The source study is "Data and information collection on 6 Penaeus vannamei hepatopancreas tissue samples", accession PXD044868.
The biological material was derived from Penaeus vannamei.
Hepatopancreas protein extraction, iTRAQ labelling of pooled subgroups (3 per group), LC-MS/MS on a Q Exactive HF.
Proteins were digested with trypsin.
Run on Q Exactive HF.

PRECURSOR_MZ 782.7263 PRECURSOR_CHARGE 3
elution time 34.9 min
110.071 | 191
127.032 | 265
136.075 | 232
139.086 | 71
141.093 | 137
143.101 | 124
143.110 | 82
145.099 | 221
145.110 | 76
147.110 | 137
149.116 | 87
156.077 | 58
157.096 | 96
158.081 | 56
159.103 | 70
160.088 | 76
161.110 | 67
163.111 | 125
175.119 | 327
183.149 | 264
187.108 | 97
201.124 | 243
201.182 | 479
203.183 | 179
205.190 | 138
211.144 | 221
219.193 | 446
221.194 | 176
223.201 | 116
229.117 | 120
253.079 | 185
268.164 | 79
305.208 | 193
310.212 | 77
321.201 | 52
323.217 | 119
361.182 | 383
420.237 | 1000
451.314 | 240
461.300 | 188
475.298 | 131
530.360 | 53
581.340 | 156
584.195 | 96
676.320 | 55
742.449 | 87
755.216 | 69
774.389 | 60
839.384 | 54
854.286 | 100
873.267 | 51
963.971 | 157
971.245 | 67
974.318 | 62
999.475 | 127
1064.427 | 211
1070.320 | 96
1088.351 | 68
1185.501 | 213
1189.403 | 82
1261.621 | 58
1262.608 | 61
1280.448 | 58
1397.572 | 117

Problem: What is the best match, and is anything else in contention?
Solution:
#1 (+304.21)-DPK(+304.21)PN(+0.98)C(+57.02)WYSIN(+0.98)GER | 0.98

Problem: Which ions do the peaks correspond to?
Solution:
m/z 175.119: y1
m/z 361.182: y3
m/z 676.320: y6
m/z 839.384: y7
m/z 1185.501: y9
m/z 1397.572: y11
m/z 963.971: y13++
m/z 420.237: b1
m/z 475.298: b3++
m/z 581.340: b5++
m/z 136.075: immonium Y

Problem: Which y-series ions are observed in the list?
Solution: y1, y3, y6, y7, y9, y11 and y13.